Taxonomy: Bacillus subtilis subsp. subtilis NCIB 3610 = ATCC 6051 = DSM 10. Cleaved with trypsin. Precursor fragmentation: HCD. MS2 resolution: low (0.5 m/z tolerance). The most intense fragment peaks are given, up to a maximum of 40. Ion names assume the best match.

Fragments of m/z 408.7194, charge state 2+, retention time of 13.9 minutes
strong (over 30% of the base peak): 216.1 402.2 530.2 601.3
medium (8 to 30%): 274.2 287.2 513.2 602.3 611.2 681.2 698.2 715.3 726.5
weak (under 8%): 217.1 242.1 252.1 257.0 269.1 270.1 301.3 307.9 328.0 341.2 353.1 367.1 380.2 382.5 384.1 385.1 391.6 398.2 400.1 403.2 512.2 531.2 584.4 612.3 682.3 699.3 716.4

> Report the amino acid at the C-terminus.
R, arginine.

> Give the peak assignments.
274.2: y2 +VR
402.2: y3 +Q
530.2: y4 +Q
601.3: y5 +A
715.3: y6 +N
216.1: b2 +TN
287.2: b3 +A
384.1: y3-18
385.1: y3-17
513.2: y4-17
698.2: y6-17
269.1: b3-18
398.2: b4-17
403.2: y3+i
531.2: y4+i
602.3: y5+i
699.3: y6-17+i
716.4: y6+i

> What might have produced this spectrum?
TNAQQVR
Posterior probability: 0.99

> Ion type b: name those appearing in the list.
b2 and b3.

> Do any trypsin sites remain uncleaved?
Zero.

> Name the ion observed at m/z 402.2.
For m/z 402.2, the assignment is y3: the last 3 residues (QVR), charge 1+.

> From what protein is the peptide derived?
Small, acid-soluble spore protein gamma-type (P84585), residues 8 to 14; it is shared, with other genes numbering 1.